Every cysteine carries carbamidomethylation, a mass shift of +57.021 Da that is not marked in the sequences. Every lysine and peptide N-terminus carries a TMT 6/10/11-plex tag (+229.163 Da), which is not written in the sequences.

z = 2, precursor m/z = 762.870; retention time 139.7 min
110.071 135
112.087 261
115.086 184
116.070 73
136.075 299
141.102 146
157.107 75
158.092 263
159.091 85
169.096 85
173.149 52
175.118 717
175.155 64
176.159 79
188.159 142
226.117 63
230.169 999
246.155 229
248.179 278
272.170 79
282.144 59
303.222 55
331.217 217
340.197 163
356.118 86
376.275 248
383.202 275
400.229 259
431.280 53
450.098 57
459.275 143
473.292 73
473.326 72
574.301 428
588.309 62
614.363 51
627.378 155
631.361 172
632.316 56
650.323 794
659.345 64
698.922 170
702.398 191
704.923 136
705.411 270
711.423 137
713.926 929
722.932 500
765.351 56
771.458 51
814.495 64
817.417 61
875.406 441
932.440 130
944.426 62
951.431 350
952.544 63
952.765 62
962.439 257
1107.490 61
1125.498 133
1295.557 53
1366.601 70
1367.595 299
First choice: TQDWDSYPAGR [very high]
Modified residues: only the fixed ones; Molecular formula: C64[13C]4H98N17[15N]O22; Share of listed intensity explained: 54%; Backbone bonds with an ion: 8 of 10; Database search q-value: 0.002; Protein: methylenetetrahydrofolate reductase (NADH) (CHLRE_10g433600v5, A0A2K3DA10); Position in protein: 345-355; Species: Chlamydomonas reinhardtii; Stretches of unproven order: P8-G10
Matched peaks:
| m/z | ion |
|---|---|
| 175.12 | y1 +R |
| 400.23 | y4 +PAG |
| 650.32 | y6 +SY |
| 765.35 | y7 +D |
| 951.43 | y8 +W |
| 331.22 | b1 +T |
| 459.28 | b2 +Q |
| 574.30 | b3 +D |
| 875.41 | b5 +WD |
| 962.44 | b6 +S |
| 1125.50 | b7 +Y |
| 157.11 | y1-H2O |
| 158.09 | y1-NH3 |
| 383.20 | y4-NH3 |
| 632.32 | y6-H2O |
| 944.43 | b6-H2O |
| 1107.49 | b7-H2O |
| 303.22 | a1 |
| 431.28 | a2 |
| 141.10 | internal-PA-CO |
| 169.10 | internal-PA |
| 226.12 | internal-PAG |
| 112.09 | Imm-R-NH3 |
| 136.08 | Imm-Y |
| 159.09 | Imm-W |
| 230.17 | tag ion |

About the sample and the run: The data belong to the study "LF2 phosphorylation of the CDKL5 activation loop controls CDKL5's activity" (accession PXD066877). Material from Chlamydomonas reinhardtii was analysed. Experimental condition: method: TMT 6-plex, Q Exactive Plus. The digestion used trypsin. The data were collected using HCD fragmentation.